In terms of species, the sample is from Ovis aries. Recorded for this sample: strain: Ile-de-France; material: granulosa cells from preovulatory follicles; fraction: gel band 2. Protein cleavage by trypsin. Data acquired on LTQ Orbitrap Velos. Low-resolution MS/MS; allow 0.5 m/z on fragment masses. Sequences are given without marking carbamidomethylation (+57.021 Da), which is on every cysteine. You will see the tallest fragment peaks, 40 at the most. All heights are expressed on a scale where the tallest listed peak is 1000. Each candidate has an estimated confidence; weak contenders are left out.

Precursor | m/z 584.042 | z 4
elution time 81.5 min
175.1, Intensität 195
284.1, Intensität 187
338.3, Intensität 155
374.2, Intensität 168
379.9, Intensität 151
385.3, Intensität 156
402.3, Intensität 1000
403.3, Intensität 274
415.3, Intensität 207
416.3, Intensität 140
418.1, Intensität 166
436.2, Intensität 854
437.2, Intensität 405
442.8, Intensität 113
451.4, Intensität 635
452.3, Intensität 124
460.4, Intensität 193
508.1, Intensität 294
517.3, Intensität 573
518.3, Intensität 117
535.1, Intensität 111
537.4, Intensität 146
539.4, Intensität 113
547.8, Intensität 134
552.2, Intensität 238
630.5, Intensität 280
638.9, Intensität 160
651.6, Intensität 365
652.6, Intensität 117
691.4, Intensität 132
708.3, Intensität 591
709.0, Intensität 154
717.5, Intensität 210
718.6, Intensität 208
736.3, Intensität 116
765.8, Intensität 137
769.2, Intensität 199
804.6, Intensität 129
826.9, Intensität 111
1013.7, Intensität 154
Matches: {"EATAAPPQDLLDRLSSLDNLR with a potassium ion in place of a proton (+37.956 Da); the site is not settled": "90%"}
Measured neutral mass: 2332.139 Da
Annotated peaks: y3 = 402.3 | y12 2+ = 708.3 | y4 = 517.3 | y11 2+ = 651.6 | y5 = 630.5 | y3 isotope = 403.3 | y6 = 717.5 | y1 = 175.1 | y3-NH3 = 385.3 | b13 2+ = 709.0 | y9 2+ = 537.4 | y13 2+ or b14 2+ = 765.8 | y7 = 804.6 | y4 isotope = 518.3